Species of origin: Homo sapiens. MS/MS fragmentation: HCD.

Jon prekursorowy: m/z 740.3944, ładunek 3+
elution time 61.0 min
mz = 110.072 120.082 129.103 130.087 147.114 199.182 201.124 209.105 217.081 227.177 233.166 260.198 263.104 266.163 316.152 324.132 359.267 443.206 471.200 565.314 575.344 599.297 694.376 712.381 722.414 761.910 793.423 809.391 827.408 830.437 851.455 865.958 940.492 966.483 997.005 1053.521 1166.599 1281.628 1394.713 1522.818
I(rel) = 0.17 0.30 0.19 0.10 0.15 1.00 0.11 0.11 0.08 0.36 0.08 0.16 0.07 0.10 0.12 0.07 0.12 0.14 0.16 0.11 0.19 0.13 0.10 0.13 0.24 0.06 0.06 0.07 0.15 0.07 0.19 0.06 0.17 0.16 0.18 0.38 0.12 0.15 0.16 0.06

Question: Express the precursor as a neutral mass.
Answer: Multiplying (m/z − 1.00728) by 3 gives a neutral mass of 2218.161 Da.

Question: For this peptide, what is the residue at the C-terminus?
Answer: Lysine [K].

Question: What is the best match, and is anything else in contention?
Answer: LLFDAHKLDISDEFSEVIK (prob. 99%)

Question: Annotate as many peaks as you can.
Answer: 147.114 y1, 260.198 y2, 359.267 y3, 575.344 y5, 722.414 y6, 851.455 y7, 966.483 y8, 1053.521 y9, 1166.599 y10, 1281.628 y11, 1394.713 y12, 1522.818 y13, 761.910 y13++, 830.437 y14++, 865.958 y15++, 997.005 y17++, 227.177 b2, 129.103 y1-H2O, 130.087 y1-NH3, 199.182 a2, 201.124 internal IS, 209.105 internal AH, 217.081 internal SE, 263.104 internal FD, 266.163 internal HK, 316.152 internal DIS, 324.132 internal DAH, 471.200 internal FDAH, 110.072 H immonium, 120.082 F immonium

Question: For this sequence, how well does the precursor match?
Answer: Against the calculated m/z of 740.3913, the error is +4.2 ppm.

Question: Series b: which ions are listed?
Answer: b2.

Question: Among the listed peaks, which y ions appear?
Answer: y1, y2, y3, y5, y6, y7, y8, y9, y10, y11, y12, y13, y14, y15 and y17.